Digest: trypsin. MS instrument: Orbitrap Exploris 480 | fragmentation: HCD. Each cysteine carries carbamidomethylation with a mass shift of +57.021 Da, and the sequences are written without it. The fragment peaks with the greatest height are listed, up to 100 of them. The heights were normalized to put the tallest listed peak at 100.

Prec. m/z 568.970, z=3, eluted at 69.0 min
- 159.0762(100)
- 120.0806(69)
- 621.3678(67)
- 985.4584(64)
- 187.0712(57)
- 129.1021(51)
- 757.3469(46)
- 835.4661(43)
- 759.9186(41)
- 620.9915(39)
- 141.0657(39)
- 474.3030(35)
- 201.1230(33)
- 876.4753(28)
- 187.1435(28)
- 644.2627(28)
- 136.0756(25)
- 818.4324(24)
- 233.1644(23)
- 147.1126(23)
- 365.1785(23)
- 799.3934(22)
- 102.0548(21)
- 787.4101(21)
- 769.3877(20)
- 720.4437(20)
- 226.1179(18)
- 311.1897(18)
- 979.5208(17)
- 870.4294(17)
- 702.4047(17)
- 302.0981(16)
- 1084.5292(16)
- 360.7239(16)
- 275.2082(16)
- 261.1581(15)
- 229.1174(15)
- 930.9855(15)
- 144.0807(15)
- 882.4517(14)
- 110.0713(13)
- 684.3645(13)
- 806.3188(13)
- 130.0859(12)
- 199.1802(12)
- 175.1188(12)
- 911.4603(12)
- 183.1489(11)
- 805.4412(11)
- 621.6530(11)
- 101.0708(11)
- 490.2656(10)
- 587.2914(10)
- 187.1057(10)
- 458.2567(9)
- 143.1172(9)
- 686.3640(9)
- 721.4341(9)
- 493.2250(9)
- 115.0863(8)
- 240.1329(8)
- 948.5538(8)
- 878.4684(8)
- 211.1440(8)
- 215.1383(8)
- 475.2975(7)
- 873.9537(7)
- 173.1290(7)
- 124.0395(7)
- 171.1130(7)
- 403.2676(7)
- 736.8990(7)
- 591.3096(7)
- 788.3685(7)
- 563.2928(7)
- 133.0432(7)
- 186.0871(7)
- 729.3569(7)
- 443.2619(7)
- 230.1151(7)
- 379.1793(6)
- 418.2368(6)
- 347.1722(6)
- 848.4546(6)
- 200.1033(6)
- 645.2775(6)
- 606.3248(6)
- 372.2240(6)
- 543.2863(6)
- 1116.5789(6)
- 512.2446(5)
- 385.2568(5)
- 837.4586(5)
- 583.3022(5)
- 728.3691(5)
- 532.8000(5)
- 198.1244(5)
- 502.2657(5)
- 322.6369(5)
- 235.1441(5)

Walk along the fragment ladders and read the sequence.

Precursor m/z 568.970 at 3+ works out to 1703.888 Da neutral mass.

y-ion ladder, read starting at the C-terminus, from H2O plus a proton (19.018):
y1 147.1126: +128.0948 = K
y2 275.2082: +128.0956 = K
y3 403.2676: +128.0594 = Q
y4 474.3030: +71.0354 = A
y5 621.3678: +147.0648 = F
y6 720.4437: +99.0759 = V
y7 835.4661: +115.0224 = D
y8 948.5538: +113.0877 = L/I
MH+ minus the last y ion: 756.34 = a gap that this step does not resolve

For the b series, read from the N-terminus and start from a proton (1.007):
b 187.0712: +186.0639 = possibly W, or A + D, or E + G (order not shown)
b 302.0981: +115.0269 = D
b 644.2627: +342.1646 = possibly R + W (order not shown)
b 757.3469: +113.0842 = L/I
b 870.4294: +113.0825 = L/I
b 985.4584: +115.0290 = D
b 1084.5292: +99.0708 = V

What the steps support is <gap 186.0639>D<gap 342.1646>LLDVFAQKK; they leave the rest open. Leu and Ile weigh the same, so both are written L.

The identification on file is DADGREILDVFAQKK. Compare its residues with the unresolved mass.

186.0639 Da is DA, whose residues add up to 186.064.
342.1646 Da is GRE, whose residues add up to 342.165.
Peptide mass: 1703.884 Da (calculated).

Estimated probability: 99%
Annotation: y1 (147.1126) | y2 (275.2082) | y3 (403.2676) | y4 (474.3030) | y5 (621.3678) | y5++ (311.1897) | y6 (720.4437) | y6++ (360.7239) | y7 (835.4661) | y7++ (418.2368) | y8 (948.5538) | y12++ (702.4047) | y13++ (759.9186) | b2 (187.0712) | b3 (302.0981) | b6 (644.2627) | b6++ (322.6369) | b7 (757.3469) | b7++ (379.1793) | b8 (870.4294) | b9 (985.4584) | b10 (1084.5292) | y1-H2O (129.1021) | y1-NH3 (130.0859) | y3-H2O (385.2568) | a2 (159.0762) | a7 (729.3569) | precursor-NH3+++ (563.2928) | internal AQ (200.1033) | internal LD-CO (201.1230) | internal LD (229.1174) | internal FAQ (347.1722) | Imm-Q (101.0708) | Imm-E (102.0548) | Imm-F (120.0806)